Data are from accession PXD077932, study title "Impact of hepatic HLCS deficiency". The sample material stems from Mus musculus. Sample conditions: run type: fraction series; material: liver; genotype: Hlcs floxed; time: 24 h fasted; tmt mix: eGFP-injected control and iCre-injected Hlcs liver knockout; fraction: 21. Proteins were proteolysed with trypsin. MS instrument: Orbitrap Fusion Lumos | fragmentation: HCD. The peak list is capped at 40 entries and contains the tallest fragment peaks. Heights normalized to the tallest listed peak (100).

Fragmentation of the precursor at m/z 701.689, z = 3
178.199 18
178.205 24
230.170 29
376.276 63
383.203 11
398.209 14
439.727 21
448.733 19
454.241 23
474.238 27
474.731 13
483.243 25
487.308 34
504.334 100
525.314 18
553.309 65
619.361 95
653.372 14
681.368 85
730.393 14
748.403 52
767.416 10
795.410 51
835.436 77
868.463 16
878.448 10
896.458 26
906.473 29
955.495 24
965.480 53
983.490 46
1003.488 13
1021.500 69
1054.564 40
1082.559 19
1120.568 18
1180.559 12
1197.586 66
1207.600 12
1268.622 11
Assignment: RPEAVQNTSVDASEDQK(+229.16)
Assignment confidence: 0.99
Modified residues: a TMT 6/10/11-plex tag on K17
Theoretical neutral mass: 2102.0443 Da
Share of listed intensity explained: 94%
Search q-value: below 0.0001
Measured neutral mass: 2102.045 Da
Peak identities:
178.199 18 n/a
178.205 24 n/a
230.170 29 cleaved tag
376.276 63 y1
383.203 11 b3
398.209 14 b7²⁺
439.727 21 b8-H2O²⁺
448.733 19 b8²⁺
454.241 23 b4
474.238 27 n/a
474.731 13 n/a
483.243 25 b9-H2O²⁺
487.308 34 y2-NH3
504.334 100 y2
525.314 18 a5
553.309 65 b5
619.361 95 y3
653.372 14 a6
681.368 85 b6
730.393 14 y4-H2O
748.403 52 y4
767.416 10 a7
795.410 51 b7
835.436 77 y5
868.463 16 a8
878.448 10 b8-H2O
896.458 26 b8
906.473 29 y6
955.495 24 a9
965.480 53 b9-H2O
983.490 46 b9
1003.488 13 y7-H2O
1021.500 69 y7
1054.564 40 a10
1082.559 19 b10
1120.568 18 y8
1180.559 12 b11-NH3
1197.586 66 b11
1207.600 12 y9
1268.622 11 b12